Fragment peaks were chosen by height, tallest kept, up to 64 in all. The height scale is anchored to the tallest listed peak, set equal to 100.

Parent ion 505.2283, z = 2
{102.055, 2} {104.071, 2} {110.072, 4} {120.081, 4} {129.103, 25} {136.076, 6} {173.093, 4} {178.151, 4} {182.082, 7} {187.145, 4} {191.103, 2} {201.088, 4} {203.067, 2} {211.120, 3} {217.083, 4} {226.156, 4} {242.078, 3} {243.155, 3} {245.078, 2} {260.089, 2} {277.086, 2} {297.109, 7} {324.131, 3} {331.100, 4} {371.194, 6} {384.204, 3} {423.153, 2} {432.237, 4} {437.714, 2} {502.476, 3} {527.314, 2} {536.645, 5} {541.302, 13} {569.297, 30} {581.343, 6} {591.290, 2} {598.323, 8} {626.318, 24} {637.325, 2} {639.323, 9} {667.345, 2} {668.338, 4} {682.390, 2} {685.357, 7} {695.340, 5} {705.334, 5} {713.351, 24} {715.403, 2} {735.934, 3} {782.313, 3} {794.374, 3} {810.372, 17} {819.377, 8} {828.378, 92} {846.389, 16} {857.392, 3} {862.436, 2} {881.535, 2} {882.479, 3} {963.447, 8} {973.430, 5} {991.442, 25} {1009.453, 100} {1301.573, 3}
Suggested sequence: ARFGHGSDY
Confidence: confident, 99%
Formula: C44H60N14O14
Calculated mass: 1008.4413 Da
Intensity explained: 64%
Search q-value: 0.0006
Species: Homo sapiens
Order taken from the database: A1-R2, F3-G4
Annotation: 110.072 = immonium H | 120.081 = immonium F | 136.076 = immonium Y | 182.082 = y1 | 203.067 = internal SD | 211.120 = b2-NH3 | 242.078 = internal GSD-H2O | 260.089 = internal GSD | 297.109 = y2 | 423.153 = y4-H2O | 432.237 = b4 | 541.302 = a5 | 569.297 = b5 | 598.323 = a6 | 626.318 = b6 | 685.357 = a7 | 695.340 = b7-H2O | 713.351 = b7 | 782.313 = y7 | 810.372 = b8-H2O | 828.378 = b8 | 1009.453 = parent

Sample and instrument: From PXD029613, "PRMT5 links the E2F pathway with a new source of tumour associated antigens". Sampled organism(s): Homo sapiens. Conditions of this sample: strain: HCT116; material: colon cancer cells. Digestion enzyme: none used. Spectrometer: Orbitrap Fusion Lumos.